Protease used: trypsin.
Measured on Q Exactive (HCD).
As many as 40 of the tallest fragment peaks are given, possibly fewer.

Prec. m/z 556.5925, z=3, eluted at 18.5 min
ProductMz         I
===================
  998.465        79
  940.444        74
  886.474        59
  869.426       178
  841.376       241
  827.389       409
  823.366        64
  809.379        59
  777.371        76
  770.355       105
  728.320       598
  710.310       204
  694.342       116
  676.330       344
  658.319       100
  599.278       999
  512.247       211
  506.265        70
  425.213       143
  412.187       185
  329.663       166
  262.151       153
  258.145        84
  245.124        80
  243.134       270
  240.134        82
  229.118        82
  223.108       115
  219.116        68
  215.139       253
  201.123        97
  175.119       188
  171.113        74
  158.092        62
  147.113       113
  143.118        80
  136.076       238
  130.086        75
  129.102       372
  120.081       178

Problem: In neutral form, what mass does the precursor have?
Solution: By the relation M = (m/z − 1.00728) × 3, M is 1666.756 Da.

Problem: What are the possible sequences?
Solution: KETFSTM(+15.99)VESSYSR, probability 0.99

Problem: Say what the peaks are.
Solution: Imm-F = 120.081; Imm-Y = 136.076; y1-NH3 = 158.092; y1 = 175.119; internal-VE-CO = 201.123; internal-VE = 229.118; b2-H2O = 240.134; y2-NH3 = 245.124; b2 = 258.145; y2 = 262.151; b7-H2O++ = 412.187; y3 = 425.213; b4 = 506.265; y4 = 512.247; y5 = 599.278; b6-H2O = 676.330; b6 = 694.342; y6-H2O = 710.310; y6 = 728.320; y7-H2O = 809.379; b7-H2O = 823.366; y7 = 827.389; b7 = 841.376; b8 = 940.444

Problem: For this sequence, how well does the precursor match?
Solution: The theoretical value, m/z 556.5909, yields a relative error of +2.9 ppm.

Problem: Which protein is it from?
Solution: Bifunctional protein GlmU (glmU, B5Y8K8, Coprothermobacter proteolyticus), residues 103 to 116.